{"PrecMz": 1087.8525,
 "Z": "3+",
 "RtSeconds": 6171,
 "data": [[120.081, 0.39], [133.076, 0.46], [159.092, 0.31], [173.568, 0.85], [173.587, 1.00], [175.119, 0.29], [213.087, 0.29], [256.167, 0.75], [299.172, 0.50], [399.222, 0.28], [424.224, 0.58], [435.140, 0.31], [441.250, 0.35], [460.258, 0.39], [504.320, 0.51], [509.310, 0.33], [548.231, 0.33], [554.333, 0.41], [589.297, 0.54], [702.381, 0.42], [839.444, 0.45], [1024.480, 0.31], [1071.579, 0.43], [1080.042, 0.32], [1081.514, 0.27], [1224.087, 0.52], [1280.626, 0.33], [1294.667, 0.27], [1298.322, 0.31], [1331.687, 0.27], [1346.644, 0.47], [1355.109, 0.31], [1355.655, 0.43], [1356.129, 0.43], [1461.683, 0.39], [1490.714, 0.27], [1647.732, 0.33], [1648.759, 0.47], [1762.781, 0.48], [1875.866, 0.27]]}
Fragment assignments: 256.167 = b3, 424.224 = b5-NH3, 589.297 = y5, 299.172 = internal IAN, 1762.781 = y16, 1346.644 = y12, 839.444 = y7, 702.381 = y6, 554.333 = b6, 1461.683 = y13, 460.258 = y4, 441.250 = b5, 1647.732 = y15, 1280.626 = b25^2+, 435.140 = internal C[Methylthio]IGD, 1024.480 = y19^2+, 1875.866 = y17
Putative peptide: AAIANLC[Methylthio]IGDLITAIDGEDTSSMTHLEAQNK - good
Modified residues: methylthio (MMTS) blocking on C7
Chemical formula: C135H225N37O50S3
Theoretical neutral mass: 3260.5363 Da
Explained intensity: 44%
Source protein: PDZ and LIM domain protein 1 (Pdlim1, O70400)
Location: 39-69
Protein's organism: Mus musculus
Observed mass: 3260.536 Da
Order not fixed by the main ion series: A1-I3, A4-N5, C7-I12, T13-A14, G17-E18, T20-T24, A28-K31

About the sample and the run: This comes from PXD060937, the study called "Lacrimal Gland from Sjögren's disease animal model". The sample was sourced from Mus musculus. Lacrimal glands lysed in 8 M urea buffer, sonicated; 200 µg protein digested with trypsin/Lys-C on S-Trap; nanoLC (C18, 120 min gradient) on Orbitrap Fusion, DDA top-20 HCD, label-free quantitation. Experimental condition: material: lacrimal gland; strain: BALB/c; health: healthy control; time: 38 weeks of age; extract: urea lysate, S-Trap tryptic digest. Cleavage enzyme: trypsin. Spectra from Orbitrap Fusion ETD, fragmentation method HCD.